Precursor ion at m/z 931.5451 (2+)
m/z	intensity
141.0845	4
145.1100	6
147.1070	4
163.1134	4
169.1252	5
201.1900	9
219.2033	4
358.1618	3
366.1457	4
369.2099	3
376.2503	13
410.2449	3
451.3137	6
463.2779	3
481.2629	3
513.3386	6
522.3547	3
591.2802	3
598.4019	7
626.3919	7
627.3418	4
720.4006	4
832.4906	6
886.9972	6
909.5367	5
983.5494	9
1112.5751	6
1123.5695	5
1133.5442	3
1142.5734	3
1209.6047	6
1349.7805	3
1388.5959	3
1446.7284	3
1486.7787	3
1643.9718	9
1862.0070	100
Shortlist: {"[iTRAQ8plex]-AHILEDEK[iTRAQ8plex]VEA": "very strong"}
Mods: an iTRAQ 8-plex tag on the N-terminus and an iTRAQ 8-plex tag on K8
Chemical formula: C68[13C]14H136N20[15N]2O26
Calculated mass: 1861.0407 Da
Precursor mass error: +18.8 ppm
Explained intensity: 25%
Bond coverage: 7 of 10
Organism: Arachis hypogaea
Neutral mass: 1861.076 Da
Stretches of unproven order: H2-I3, E5-D6, K8-V9
Labelled peaks: 376.2503 = b1, 983.5494 = b6, 1643.9718 = b9, 626.3919 = b3, 598.4019 = a3, 1112.5751 = b7, 886.9972 = b10 2+, 1123.5695 = y7, 358.1618 = internal LED, 1486.7787 = y10

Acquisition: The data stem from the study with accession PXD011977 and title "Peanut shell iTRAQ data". The sample was prepared from Arachis hypogaea. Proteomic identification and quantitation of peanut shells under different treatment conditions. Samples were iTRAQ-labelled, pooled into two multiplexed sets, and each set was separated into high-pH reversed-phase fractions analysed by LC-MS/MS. Conditions of this sample: run type: fraction series; material: shell; extract: high-pH reversed-phase peptide fraction; itraq channels: mixed treatment conditions. The peptides result from digestion with trypsin. Analysis was carried out on TripleTOF 5600.